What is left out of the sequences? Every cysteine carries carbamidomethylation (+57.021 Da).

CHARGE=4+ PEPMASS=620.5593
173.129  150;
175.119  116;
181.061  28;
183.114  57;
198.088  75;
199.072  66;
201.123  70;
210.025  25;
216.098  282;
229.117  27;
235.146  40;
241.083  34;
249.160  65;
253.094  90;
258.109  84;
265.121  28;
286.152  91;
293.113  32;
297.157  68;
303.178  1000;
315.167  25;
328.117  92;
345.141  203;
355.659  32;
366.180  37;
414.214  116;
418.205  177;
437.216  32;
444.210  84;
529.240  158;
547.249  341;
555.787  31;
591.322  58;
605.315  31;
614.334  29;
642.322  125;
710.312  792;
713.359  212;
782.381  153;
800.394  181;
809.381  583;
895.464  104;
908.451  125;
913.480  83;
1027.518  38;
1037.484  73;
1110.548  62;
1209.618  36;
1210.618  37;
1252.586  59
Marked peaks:
* 175.119 = y1 +R
* 303.178 = y2 +Q
* 418.205 = y3 +D
* 547.249 = y4 +E
* 710.312 = y5 +Y
* 355.659 = y5^2+
* 809.381 = y6 +V
* 908.451 = y7 +V
* 1037.484 = y8 +E
* 1252.586 = y10 +SQ
* 414.214 = b3 +YIH
* 529.240 = b4 +D
* 265.121 = b4^2+
* 642.322 = b5 +L
* 713.359 = b6 +A
* 800.394 = b7 +S
* 913.480 = b8 +L
* 1027.518 = b9 +N
* 286.152 = y2-NH3
* 782.381 = b7-H2O
* 895.464 = b8-H2O
* 1110.548 = b10-H2O
* 555.787 = b10-H2O^2+
* 1209.618 = b11-H2O
* 1210.618 = b11-NH3
* 605.315 = b11-H2O^2+
* 249.160 = a2
* 614.334 = a5
* 173.129 = int(SL-CO)
* 183.114 = int(SL-H2O)
* 198.088 = int(NT-H2O)
* 201.123 = int(SL)
* 216.098 = int(NT)
* 229.117 = int(DL)
* 253.094 = int(HD)
* 258.109 = int(QE)
* 293.113 = int(YE)
* 297.157 = int(SLN-H2O)
* 315.167 = int(SLN)
* 345.141 = int(SQE)
* 366.180 = int(IHD)
* 437.216 = int(HDLA)
* 444.210 = int(VSQE)
Candidates, best first:
1. YIHDLASLNTVSQEVVYEDQR (prob. 99%)
Chemical formula: C108H167N29O38; Precursor mass error: +2.2 ppm; Intensity explained: 95%; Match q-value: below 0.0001; Observed mass: 2478.208 Da

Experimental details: Sampled organism(s): Toxoplasma gondii RH. enzyme=trypsin. Run on Q Exactive.